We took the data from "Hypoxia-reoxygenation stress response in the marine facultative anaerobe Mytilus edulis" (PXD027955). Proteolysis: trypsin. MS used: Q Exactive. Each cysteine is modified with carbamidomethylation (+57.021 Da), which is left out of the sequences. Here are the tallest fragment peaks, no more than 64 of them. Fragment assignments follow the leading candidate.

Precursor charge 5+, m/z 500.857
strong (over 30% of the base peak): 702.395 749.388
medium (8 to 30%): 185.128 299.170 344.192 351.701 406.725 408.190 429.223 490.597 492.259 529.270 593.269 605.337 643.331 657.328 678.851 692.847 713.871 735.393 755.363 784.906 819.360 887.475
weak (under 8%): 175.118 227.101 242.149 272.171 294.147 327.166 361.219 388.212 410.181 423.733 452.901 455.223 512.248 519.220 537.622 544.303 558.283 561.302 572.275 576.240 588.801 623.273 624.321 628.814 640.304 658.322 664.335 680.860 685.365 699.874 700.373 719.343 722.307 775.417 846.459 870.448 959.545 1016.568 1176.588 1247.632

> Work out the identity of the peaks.
294.147 = y2; 408.190 = y3; 593.269 = y5; 722.307 = y6; 819.360 = y7; 410.181 = y7^2+; 185.128 = b2; 242.149 = b3; 959.545 = b9; 680.860 = b12^2+; 749.388 = b13^2+; 537.622 = b14^3+; 561.302 = b15^3+; 344.192 = y3-64; 519.220 = y4-17; 529.270 = y5-64; 576.240 = y5-17; 755.363 = y7-64

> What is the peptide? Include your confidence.
1) LAGIVRPHDLQCHLAPEGQNM(+15.99)K	0.99

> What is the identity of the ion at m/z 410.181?
m/z 410.181: y7^2+, the last 7 residues (PEGQNMK), charge 2+.